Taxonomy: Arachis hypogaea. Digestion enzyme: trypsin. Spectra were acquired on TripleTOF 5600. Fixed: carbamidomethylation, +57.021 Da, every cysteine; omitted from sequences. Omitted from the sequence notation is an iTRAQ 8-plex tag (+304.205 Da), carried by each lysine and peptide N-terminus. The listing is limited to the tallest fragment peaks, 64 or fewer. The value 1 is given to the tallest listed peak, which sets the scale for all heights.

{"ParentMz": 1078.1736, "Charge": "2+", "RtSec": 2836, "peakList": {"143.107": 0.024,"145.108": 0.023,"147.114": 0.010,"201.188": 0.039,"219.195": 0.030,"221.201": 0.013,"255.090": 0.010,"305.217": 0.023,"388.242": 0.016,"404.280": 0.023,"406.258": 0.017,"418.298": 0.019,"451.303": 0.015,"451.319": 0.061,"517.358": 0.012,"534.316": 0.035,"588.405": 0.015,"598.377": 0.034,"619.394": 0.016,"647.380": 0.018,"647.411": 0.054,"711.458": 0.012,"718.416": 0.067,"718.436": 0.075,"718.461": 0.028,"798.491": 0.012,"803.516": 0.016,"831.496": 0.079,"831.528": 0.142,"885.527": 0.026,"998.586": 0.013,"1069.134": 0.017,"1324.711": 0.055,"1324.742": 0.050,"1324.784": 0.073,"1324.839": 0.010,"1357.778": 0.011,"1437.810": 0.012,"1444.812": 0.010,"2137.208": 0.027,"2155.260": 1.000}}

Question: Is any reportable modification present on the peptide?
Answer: None to report.

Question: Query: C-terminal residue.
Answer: Lysine (K)

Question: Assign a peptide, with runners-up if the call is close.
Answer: TQLALPTQISSLFK (99%)

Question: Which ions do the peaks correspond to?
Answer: 406.258 [b(1)], 451.319 [y(1)], 534.316 [b(2)], 598.377 [y(2)], 619.394 [a(3)], 647.411 [b(3)], 711.458 [y(3)], 718.436 [b(4)], 798.491 [y(4)], 831.528 [b(5)], 885.527 [y(5)], 1069.134 [parent-H2O^2+], 1324.784 [y(9)], 1357.778 [b(10)], 1444.812 [b(11)]

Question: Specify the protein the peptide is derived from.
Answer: Peptidase A1 domain-containing protein (Ahy_A04g021276, A0A445DK78), residues 175 to 188 (shared; other genes: 1).

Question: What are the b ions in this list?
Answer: b1, b2, b3, b4, b5, b10 and b11.